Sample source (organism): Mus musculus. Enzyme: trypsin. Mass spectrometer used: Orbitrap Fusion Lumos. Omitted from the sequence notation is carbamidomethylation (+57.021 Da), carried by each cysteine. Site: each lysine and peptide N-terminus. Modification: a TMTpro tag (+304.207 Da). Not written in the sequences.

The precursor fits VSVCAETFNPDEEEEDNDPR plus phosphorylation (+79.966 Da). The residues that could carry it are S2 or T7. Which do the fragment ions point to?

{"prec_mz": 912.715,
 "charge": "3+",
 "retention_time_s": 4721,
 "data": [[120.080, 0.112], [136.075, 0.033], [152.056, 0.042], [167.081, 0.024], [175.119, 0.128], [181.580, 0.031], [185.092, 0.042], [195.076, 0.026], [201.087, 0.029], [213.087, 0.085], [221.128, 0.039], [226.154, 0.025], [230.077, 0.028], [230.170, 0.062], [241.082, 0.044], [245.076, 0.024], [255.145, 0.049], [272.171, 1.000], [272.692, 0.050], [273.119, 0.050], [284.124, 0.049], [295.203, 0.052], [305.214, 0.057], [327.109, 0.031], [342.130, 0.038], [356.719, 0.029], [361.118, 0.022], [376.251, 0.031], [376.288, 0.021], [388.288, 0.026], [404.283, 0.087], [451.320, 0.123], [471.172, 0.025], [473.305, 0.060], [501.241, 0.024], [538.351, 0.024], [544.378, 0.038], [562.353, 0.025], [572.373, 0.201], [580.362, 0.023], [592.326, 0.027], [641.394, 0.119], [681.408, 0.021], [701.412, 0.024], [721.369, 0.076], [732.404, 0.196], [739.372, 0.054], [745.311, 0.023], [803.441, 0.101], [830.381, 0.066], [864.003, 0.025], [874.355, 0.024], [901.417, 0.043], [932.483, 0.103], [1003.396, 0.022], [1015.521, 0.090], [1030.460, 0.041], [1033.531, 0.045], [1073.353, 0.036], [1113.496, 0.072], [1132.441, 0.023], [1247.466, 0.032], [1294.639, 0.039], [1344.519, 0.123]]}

Fits S2, not T7: b4 at 830.381, b5 at 901.417 and b6 at 1030.460. The answer is S2, corresponding to VS(+79.97)VCAETFNPDEEEEDNDPR.

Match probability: 0.99
Assigned peaks: y2 at 272.171, b3-H3PO4 at 572.373, b4-H3PO4 at 732.404, y1 at 175.119, y11 at 1344.519, imm. F at 120.080, b6-H3PO4 at 932.483, b5-H3PO4 at 803.441, b1 at 404.283, internal PD at 213.087, b7-H2O at 1113.496, b4 at 830.381, b2-H3PO4 at 473.305, tag ion at 305.214, y2-NH3 at 255.145, b7-H3PO4 at 1033.531, b5 at 901.417, internal PD-CO at 185.092, b6 at 1030.460, b9-H3PO4 at 1294.639, internal PDE at 342.130, y10 at 1247.466, internal AE at 201.087, internal DN at 230.077, internal PDEE at 471.172, internal DE at 245.076, y7 at 874.355, y4 at 501.241, y9 at 1132.441, y6 at 745.311, y8 at 1003.396, internal CAE at 361.118, a1 at 376.288